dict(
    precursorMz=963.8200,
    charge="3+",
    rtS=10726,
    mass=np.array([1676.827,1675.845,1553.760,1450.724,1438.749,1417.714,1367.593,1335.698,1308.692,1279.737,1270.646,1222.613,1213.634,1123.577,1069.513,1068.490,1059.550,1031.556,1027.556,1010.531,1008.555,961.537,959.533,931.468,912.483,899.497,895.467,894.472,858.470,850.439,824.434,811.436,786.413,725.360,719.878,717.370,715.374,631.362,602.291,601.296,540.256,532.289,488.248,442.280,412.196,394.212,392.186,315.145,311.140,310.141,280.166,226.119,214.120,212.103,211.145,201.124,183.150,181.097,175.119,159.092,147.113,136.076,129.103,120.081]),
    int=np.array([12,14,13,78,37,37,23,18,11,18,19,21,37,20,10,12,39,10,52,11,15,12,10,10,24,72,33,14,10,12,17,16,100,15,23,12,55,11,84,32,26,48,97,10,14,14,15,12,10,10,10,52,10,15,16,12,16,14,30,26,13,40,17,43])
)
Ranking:
1) SDRIEPLTFYLDPQWQLALNPSER isolated at M+1 | fairly high, 90%
Modified residues: none; Elemental formula: C131H198N34O40; Intensity explained: 71%; Species: Homo sapiens; Measured neutral mass: 2888.438 Da (M+1 peak); Stretches of unproven order: S1-E5, P6-L7, P13-Q14, P21-E23
Peak assignments: imm. F = 120.081, imm. Y = 136.076, imm. W = 159.092, y1 = 175.119, int(PL-CO) = 183.150, int(PL) = 211.145, int(NP) = 212.103, int(PQ) = 226.119, int(FY) = 311.140, int(QW) = 315.145, int(YLD) = 392.186, int(PQW) = 412.196, y4 = 488.248, int(PQWQ) = 540.256, b5 = 601.296, y5 = 602.291, y6 = 715.374, y12 2+ = 719.878, y7 = 786.413, b7 = 811.436, b8-H2O = 894.472, y8 = 899.497, b8 = 912.483, b15 2+ = 931.468, y9-NH3 = 1010.531, y9 = 1027.556, a9 = 1031.556, b9 = 1059.550, y10 = 1213.634, b10 = 1222.613, b11 = 1335.698, y12 = 1438.749, b12 = 1450.724, b14 = 1675.845

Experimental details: Sampled organism(s): Homo sapiens. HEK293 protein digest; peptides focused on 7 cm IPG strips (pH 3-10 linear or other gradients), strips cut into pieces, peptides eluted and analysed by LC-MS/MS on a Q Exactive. Cleaved with trypsin. Fragmented by HCD.